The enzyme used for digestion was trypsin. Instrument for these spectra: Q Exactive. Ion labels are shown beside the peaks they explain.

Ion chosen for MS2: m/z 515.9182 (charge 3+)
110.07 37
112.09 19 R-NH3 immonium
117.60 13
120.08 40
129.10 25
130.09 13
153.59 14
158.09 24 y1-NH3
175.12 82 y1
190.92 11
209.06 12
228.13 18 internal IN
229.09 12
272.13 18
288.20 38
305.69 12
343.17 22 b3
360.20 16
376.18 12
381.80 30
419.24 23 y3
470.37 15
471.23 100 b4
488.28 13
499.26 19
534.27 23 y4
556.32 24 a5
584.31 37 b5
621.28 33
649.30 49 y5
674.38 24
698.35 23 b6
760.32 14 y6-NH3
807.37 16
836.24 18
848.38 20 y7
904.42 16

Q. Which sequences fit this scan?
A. RGEQINAQDDLMR
Certainty: 0.99
Next best: n/a